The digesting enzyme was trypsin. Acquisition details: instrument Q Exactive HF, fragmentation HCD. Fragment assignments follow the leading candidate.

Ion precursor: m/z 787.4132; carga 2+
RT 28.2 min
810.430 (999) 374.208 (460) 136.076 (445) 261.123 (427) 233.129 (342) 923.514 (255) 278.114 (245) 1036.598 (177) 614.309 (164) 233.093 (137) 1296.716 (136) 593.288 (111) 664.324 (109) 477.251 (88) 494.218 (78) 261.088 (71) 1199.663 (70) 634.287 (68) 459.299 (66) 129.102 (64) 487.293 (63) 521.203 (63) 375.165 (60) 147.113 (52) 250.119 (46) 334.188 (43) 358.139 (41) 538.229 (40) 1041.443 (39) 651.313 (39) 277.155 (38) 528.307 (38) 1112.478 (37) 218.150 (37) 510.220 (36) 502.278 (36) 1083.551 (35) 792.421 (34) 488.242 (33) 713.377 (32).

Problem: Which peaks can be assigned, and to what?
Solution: 129.10 (y1-H2O), 136.08 (immonium Y), 147.11 (y1), 218.15 (y2), 233.13 (internal PY-CO), 250.12 (a2), 261.09 (b2-NH3), 261.12 (internal PY), 277.16 (internal YL), 278.11 (b2), 334.19 (internal PVH), 358.14 (b3-NH3), 374.21 (internal PYL), 375.17 (b3), 477.25 (y4), 487.29 (internal PYLI), 494.22 (internal PVHC(+57.02)), 521.20 (b4-NH3), 538.23 (b4), 593.29 (internal PVHC(+57.02)V), 614.31 (y5), 634.29 (b5-NH3), 651.31 (b5), 664.32 (internal PVHC(+57.02)VA), 713.38 (y6), 810.43 (y7), 923.51 (y8), 1036.60 (y9), 1199.66 (y10), 1296.72 (y11)

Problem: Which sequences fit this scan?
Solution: YNPYLIPVHC(+57.02)VAK [0.99]

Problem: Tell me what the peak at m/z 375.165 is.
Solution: m/z 375.165 is identified as b3, representing the first 3 residues (YNP), charge 1+.

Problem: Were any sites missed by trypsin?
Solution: No missed cleavages.

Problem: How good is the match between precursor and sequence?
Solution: The calculated m/z comes out at 787.4134, for an error of -0.3 ppm.

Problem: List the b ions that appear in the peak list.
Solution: b2, b3, b4 and b5.